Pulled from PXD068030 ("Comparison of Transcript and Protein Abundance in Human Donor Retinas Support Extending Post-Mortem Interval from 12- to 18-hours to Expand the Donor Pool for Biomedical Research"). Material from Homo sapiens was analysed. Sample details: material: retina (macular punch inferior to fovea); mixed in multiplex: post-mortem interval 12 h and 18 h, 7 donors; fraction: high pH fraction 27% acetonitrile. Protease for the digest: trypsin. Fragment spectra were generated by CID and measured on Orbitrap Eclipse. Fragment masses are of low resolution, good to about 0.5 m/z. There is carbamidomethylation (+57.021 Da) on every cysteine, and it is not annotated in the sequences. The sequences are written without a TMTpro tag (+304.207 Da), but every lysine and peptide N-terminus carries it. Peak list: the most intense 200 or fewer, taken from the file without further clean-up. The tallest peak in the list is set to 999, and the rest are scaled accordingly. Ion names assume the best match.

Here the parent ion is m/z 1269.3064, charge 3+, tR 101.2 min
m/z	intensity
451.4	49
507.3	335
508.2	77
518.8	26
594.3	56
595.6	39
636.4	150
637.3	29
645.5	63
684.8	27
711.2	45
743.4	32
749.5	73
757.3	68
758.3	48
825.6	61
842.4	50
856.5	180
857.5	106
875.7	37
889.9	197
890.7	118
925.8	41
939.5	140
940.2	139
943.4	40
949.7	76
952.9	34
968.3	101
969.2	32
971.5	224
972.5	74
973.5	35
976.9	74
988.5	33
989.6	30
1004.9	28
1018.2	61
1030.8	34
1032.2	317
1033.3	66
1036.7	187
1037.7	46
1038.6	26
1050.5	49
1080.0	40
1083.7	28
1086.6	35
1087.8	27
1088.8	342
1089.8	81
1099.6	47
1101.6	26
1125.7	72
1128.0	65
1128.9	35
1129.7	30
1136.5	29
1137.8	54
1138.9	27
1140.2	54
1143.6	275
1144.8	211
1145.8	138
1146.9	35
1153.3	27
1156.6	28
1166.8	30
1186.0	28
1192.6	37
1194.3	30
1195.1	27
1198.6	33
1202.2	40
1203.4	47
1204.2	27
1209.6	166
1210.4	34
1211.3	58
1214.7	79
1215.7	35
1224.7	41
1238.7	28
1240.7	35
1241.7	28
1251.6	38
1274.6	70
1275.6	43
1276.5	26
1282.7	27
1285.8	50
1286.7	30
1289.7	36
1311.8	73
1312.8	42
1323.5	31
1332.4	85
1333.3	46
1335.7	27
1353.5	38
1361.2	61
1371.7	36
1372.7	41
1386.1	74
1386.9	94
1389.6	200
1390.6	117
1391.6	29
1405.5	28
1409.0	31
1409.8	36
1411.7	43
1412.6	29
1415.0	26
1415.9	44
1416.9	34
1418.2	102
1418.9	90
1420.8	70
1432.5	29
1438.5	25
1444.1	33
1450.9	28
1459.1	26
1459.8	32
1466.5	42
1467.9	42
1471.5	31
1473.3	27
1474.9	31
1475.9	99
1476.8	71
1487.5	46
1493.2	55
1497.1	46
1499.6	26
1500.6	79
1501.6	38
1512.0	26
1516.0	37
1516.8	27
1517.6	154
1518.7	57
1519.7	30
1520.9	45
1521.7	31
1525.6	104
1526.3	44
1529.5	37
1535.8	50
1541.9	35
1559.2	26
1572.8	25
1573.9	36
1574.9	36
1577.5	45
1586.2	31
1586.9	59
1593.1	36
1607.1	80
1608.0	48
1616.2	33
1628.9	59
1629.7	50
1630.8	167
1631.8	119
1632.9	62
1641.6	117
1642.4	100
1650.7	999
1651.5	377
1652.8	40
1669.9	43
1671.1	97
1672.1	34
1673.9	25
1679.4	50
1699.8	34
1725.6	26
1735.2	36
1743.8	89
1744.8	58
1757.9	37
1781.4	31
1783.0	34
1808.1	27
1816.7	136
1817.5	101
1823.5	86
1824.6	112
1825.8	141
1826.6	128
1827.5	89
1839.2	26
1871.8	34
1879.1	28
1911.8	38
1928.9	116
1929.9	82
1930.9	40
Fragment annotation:
1650.7	y26++
1088.8	b15++
507.3	b2
1032.2	b14++
1143.6	y9
971.5	y7
1389.6	y11
889.9	b11++
1036.7	b4
856.5	y6
1630.8	y13
1209.6	b17++
1517.6	y12
939.5	b12++
1816.7	b27++
1631.8	y13 13C
1390.6	y11 13C
1928.9	y16
857.5	y6 13C
1525.6	b23++
1418.2	b21++
968.3	b13++
1475.9	b22++
1671.1	b25++
1743.8	y14
1332.4	b19++
1929.9	y16 13C
1607.1	b24++
508.2	b2 13C
972.5	y7 13C
1420.8	b8
1274.6	y10
757.3	y5
1744.8	y14 13C
1518.7	y12 13C
594.3	y4
1037.7	b4 13C
1275.6	y10 13C
1289.7	b7
1086.6	y8
Putative peptide: SDPKPGVMTQEVGQLLQDMGDDVYQQYR - 99%
Mods: only the fixed ones
Calculated mass: 3804.8948 Da
Matched intensity: 43%
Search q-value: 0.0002
From protein: E3 ubiquitin-protein ligase HUWE1 (HUWE1, Q7Z6Z7)
Residues whose order the peaks leave open: S1-D2, P3-K4, P5-V7, T9-E11, Q26-Y27